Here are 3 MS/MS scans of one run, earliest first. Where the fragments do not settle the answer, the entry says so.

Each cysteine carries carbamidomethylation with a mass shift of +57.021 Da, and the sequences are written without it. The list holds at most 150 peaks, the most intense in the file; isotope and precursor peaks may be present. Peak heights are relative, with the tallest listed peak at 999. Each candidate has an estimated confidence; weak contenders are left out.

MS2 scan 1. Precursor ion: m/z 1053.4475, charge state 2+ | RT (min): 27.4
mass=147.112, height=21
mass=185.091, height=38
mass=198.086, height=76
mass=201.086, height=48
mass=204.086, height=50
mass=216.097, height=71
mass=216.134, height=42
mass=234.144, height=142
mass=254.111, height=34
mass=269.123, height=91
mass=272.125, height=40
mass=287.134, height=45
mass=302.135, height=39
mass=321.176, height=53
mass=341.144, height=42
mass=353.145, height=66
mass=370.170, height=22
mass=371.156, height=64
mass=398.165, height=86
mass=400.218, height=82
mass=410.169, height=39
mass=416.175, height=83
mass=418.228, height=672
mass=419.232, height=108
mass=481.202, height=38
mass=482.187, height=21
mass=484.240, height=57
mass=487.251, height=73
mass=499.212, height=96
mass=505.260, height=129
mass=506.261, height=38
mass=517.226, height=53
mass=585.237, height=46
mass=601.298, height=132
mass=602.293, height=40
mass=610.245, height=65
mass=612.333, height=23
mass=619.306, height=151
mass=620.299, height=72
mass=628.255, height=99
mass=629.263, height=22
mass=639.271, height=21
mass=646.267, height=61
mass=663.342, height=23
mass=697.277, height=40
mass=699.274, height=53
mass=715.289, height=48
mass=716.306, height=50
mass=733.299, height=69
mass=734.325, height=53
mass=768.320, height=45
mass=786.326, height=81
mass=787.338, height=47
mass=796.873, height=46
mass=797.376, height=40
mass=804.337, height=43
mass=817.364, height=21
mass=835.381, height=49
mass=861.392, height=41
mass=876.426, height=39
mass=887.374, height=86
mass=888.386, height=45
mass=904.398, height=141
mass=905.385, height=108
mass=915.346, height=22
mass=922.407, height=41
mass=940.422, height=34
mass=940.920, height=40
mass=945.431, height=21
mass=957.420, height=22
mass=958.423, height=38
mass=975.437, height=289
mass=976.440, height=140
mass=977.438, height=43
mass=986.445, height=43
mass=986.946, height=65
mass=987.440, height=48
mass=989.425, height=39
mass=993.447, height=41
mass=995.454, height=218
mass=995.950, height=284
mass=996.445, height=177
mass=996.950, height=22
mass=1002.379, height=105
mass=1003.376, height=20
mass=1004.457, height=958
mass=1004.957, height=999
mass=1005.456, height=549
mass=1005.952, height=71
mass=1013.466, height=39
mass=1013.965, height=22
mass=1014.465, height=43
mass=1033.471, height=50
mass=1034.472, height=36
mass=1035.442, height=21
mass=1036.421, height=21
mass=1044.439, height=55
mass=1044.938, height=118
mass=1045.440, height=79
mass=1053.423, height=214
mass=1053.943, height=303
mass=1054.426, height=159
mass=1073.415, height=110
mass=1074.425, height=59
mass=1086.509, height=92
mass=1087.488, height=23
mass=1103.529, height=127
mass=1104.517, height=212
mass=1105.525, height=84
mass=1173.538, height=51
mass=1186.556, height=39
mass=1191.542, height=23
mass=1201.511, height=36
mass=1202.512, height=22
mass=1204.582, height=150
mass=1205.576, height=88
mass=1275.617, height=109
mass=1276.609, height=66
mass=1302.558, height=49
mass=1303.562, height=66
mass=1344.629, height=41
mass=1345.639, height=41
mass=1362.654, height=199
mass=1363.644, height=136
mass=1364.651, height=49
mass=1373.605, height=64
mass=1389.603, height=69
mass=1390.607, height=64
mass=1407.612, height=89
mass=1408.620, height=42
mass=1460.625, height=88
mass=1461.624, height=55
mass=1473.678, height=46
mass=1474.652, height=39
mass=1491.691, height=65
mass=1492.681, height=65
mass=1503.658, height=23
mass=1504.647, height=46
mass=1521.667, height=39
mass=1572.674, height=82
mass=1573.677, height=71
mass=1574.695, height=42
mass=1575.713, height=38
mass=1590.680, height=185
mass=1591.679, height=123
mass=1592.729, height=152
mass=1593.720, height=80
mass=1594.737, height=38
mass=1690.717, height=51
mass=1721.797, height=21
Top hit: AGSAETESATKASTDNS(ph)PSSK - fair, 75%; AGSAETESATKAS(ph)TDNSPSSK - speculative, 15%; AGSAETESATKAST(ph)DNSPSSK - speculative, 5%
The doubt is over which residue is modified.
Fragment matches (best match): 1004.957: prec-H3PO4++ isotope, 1004.457: prec-H3PO4++, 418.228: y4, 1005.456: prec-H3PO4++ 2nd isotope, 975.437: y10-H3PO4, 1104.517: b12, 1362.654: y14-H3PO4, 1590.680: b17-H3PO4, 1592.729: y16-H3PO4, 1204.582: y12-H3PO4, 234.144: y2, 904.398: y9-H3PO4, 976.440: y10-H3PO4 isotope, 601.298: y6-H3PO4, 1103.529: y11-H3PO4, 1591.679: b17-H3PO4 isotope, 1044.938: prec-NH3++, 1073.415: y10, 1275.617: y13-H3PO4, 419.232: y4 isotope, 905.385: b10, 1002.379: y9, 628.255: b7-H2O, 499.212: b6-H2O, 1086.509: b12-H2O, 269.123: b4-H2O, 1407.612: b15, 1460.625: y14, 1205.576: y12-H3PO4 isotope, 398.165: b5-H2O, 887.374: b10-H2O, 1105.525: b12 isotope, 416.175: b5, 400.218: y4-H2O, 786.326: b9-H2O, 1593.720: y16-H3PO4 isotope, 1045.440: prec-NH3++ isotope, 198.086: b3-H2O, 487.251: y5-H3PO4, 216.097: b3, 1005.952: prec-H3PO4++ 3rd isotope, 733.299: b8, 1389.603: b15-H2O, 1303.562: y12 isotope, 1491.691: y15-H3PO4, 1390.607: b15-H2O isotope, 1373.605: y13, 646.267: b7, 1074.425: y10 isotope, 1461.624: y14 isotope, 1044.439: prec-H2O++, 699.274: y6, 321.176: y3, 517.226: b6, 1173.538: b13-H2O, 1690.717: y16, 1033.471: b11, 1302.558: y12, 715.289: b8-H2O, 201.086: int AE, 1504.647: b16-NH3, 796.873: y16-H3PO4++, 287.134: b4, 804.337: b9, 977.438: y10-H3PO4 2nd isotope, 216.134: y2-H2O, 1408.620: b15 isotope, 861.392: y17-H3PO4++, 272.125: int PSS, 797.376: y16-H3PO4++ isotope, 940.920: y19-H3PO4++ isotope, 1521.667: b16, 989.425: y19++, 302.135: int AET, 185.091: int PS, 1201.511: y11, 1034.472: b11 isotope, 940.422: y19-H3PO4++, 254.111: int PSS-H2O, 1087.488: b12-NH3, 1503.658: b16-H2O, 1191.542: b13, 629.263: b7-H2O isotope, 915.346: y8, 1202.512: y11 isotope, 147.112: y1, 817.364: y8-H3PO4, 1721.797: y17-H3PO4, 1003.376: y9 isotope

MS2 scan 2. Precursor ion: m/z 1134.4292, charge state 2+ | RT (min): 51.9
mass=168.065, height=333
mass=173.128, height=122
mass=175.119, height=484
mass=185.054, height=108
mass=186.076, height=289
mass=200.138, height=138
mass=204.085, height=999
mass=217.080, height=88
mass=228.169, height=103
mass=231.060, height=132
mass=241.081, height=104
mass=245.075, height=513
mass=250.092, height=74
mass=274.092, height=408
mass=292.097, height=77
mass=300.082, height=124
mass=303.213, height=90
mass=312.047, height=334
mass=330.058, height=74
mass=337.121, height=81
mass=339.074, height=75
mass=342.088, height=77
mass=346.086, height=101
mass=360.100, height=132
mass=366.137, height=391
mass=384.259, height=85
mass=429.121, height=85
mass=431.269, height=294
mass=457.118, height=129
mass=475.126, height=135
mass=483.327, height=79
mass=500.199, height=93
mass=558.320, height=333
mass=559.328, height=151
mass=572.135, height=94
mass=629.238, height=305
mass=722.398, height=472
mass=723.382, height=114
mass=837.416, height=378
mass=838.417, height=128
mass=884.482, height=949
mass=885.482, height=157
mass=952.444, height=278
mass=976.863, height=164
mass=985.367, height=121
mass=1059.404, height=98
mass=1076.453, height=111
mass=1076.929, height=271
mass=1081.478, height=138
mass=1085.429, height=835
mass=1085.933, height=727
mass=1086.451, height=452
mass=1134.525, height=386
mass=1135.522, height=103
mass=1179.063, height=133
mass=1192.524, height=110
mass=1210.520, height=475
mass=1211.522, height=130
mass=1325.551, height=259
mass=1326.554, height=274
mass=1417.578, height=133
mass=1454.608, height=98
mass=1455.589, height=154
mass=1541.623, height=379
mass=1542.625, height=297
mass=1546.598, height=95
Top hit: SLDS(ph)DESEDEEDDYQQKR - good, 85%; S(ph)LDSDESEDEEDDYQQKR - speculative, 15%
The doubt is over which residue is modified.
Formula: C86H131N24O46P
Order not shown by the fragments: S1-D3, S4-E6, Y14-Q15
Fragment matches (best match): 1085.429: prec-H3PO4++, 1085.933: prec-H3PO4++ isotope, 175.119: y1, 1210.520: y9, 722.398: y5, 1541.623: y12, 837.416: y6, 629.238: b6-H3PO4, 1542.625: y12 isotope, 431.269: y3, 952.444: y7, 1326.554: y10 isotope, 1325.551: y10, 976.863: y15++, 1081.478: y8, 360.100: int EDD, 1211.522: y9 isotope, 838.417: y6 isotope, 173.128: a2, 985.367: y16-H3PO4++, 1192.524: y9-H2O, 1454.608: y11, 500.199: b5-H3PO4, 303.213: y2

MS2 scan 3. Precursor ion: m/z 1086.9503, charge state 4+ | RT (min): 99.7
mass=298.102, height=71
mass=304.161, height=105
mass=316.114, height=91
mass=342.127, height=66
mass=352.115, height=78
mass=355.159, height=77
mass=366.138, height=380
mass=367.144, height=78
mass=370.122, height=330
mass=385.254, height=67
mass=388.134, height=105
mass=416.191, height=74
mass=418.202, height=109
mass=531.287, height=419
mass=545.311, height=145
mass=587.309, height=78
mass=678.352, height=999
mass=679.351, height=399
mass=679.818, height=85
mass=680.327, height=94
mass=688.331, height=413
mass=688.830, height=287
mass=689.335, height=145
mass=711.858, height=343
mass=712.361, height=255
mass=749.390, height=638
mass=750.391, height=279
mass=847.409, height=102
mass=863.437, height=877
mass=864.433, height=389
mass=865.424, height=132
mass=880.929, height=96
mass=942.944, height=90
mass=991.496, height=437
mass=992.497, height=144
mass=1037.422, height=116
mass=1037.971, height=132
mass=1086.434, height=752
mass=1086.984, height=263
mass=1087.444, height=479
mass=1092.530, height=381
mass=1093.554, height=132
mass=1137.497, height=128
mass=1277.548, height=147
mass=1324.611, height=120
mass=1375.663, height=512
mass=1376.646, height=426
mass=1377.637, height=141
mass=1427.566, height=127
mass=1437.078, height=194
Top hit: EEEEGENYQKGEQGEDGS(ph)EEKHLEEPGETQNAFLNER - fair, 75%; EEEEGENY(ph)QKGEQGEDGSEEKHLEEPGETQNAFLNER - speculative, 15%
The doubt is over which residue is modified.
Fragment matches (best match): 678.352: y5, 863.437: y7, 749.390: y6, 1375.663: y12, 991.496: y8, 531.287: y4, 688.331: y12++, 679.351: y5 isotope, 1092.530: y9, 370.122: b3-H2O, 688.830: y12++ isotope, 750.391: y6 isotope, 689.335: y12++ 2nd isotope, 992.497: y8 isotope, 418.202: y3, 304.161: y2, 388.134: b3, 316.114: int EEG, 679.818: y12-NH3++, 298.102: int EEG-H2O

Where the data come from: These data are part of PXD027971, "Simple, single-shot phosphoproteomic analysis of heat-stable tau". Species in the dataset: Macaca mulatta and Rattus norvegicus. Sample conditions: material: dorsolateral prefrontal cortex; time: 19.5 years of age; age group: aged, low tau phosphorylation; extract: heat-stable fraction, TiO2 phosphopeptide enrichment. Protease used: trypsin. Instrument = Q Exactive.